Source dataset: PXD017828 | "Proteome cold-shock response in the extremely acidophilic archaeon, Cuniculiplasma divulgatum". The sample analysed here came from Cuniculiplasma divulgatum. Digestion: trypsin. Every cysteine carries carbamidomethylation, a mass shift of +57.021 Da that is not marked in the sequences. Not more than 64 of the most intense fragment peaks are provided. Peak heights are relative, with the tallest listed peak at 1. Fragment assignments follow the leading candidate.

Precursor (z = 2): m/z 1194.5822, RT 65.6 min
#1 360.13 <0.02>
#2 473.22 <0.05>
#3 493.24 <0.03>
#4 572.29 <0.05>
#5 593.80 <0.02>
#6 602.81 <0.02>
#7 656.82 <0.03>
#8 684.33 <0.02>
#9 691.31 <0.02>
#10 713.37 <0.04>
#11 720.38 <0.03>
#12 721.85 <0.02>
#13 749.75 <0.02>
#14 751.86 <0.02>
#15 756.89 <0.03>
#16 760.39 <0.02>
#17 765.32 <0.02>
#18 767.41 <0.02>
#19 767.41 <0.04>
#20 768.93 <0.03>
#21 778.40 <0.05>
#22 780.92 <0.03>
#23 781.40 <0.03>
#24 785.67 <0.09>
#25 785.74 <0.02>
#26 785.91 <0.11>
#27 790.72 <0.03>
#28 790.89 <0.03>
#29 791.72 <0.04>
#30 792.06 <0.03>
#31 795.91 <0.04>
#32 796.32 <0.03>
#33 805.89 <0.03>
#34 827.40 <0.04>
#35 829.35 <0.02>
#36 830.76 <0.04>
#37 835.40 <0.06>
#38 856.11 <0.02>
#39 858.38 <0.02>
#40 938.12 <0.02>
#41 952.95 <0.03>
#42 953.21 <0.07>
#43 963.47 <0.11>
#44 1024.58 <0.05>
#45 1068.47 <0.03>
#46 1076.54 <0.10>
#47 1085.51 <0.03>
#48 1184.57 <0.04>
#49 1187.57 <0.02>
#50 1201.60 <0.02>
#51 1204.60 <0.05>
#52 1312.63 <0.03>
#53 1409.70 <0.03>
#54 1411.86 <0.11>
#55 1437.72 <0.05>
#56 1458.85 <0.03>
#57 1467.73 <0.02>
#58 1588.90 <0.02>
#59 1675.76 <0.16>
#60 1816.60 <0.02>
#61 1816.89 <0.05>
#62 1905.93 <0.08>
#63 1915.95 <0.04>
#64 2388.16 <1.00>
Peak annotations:
* 493.24 = y4
* 720.38 = y6 +NI
* 835.40 = y7 +D
* 963.47 = y8 +Q
* 1076.54 = y9 +I
* 1204.60 = y10 +Q
* 602.81 = y10^2+
* 1816.89 = y16
* 1915.95 = y17 +V
* 360.13 = b3 +NMN
* 473.22 = b4 +L
* 572.29 = b5 +V
* 858.38 = b8 +GND
* 1085.51 = b10 +LN
* 1184.57 = b11 +V
* 1312.63 = b12 +Q
* 1187.57 = y10-17
* 593.80 = y10-18^2+
* 756.89 = y13-18^2+
* 1068.47 = b10-17
* 2388.16 = precursor
Candidate sequences:
- NMNLVGNDLNVQIQDNINTMK, 99%
Mods: none
Monoisotopic mass: 2387.1573 Da
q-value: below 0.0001
Protein: Small ribosomal subunit protein uS13 (rps13, A0A1N5VTS0)
Protein's organism: Cuniculiplasma divulgatum
Observed mass: 2387.150 Da